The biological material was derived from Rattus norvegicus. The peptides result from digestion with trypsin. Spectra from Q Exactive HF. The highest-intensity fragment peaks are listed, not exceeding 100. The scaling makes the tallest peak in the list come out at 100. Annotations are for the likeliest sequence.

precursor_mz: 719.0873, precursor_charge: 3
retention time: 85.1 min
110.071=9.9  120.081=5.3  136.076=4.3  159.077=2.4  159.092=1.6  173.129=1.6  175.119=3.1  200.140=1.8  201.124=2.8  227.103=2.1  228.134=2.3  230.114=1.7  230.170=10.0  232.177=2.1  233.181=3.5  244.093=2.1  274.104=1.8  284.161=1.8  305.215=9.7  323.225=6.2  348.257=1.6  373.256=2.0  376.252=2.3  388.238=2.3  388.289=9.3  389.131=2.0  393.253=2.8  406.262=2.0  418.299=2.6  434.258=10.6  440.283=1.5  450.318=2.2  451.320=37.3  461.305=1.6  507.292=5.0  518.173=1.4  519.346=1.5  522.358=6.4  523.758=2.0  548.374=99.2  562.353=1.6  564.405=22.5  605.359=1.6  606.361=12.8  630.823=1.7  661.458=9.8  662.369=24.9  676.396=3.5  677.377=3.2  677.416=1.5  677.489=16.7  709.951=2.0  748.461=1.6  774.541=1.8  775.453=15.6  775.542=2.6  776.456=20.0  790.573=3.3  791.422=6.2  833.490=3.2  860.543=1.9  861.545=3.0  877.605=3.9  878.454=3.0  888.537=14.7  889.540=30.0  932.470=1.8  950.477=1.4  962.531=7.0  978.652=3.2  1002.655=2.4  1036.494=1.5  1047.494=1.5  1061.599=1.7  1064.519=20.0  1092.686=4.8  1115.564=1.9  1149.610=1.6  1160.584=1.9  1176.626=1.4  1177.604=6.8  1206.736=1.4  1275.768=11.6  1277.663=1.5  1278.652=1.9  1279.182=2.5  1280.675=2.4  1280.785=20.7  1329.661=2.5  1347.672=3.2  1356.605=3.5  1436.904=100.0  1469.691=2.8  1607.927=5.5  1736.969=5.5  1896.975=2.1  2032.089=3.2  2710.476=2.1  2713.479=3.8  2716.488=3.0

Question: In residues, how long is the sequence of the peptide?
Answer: 14 residues in total.

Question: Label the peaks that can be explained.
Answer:
| m/z | ion |
|---|---|
| 451.32 | y1 |
| 564.41 | y2 |
| 677.49 | y3 |
| 790.57 | y4 |
| 877.61 | y5 |
| 978.65 | y6 |
| 676.40 | b3 |
| 791.42 | b4 |
| 878.45 | b5 |
| 1064.52 | b7 |
| 1177.60 | b8 |
| 1278.65 | b9 |
| 932.47 | b6-NH3 |
| 1047.49 | b7-NH3 |
| 523.76 | b7-H2O++ |
| 1160.58 | b8-NH3 |
| 630.82 | b9-H2O++ |
| 1347.67 | b10-H2O |
| 1149.61 | a8 |
| 305.22 | intact tag |

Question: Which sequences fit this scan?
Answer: NK[TMTpro]EDSADITSILLK[TMTpro] (confidence 0.99)

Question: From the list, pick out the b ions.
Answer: b3, b4, b5, b7, b8 and b9.

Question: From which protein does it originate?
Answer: E3 ubiquitin-protein ligase HACE1 (Hace1, D3ZBM7), residues 381 to 394 (other genes whose proteins hold it: 1).

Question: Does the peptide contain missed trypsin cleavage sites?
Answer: The chain stayed uncut after K2, which makes 1.

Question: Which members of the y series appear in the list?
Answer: y1, y2, y3, y4, y5 and y6.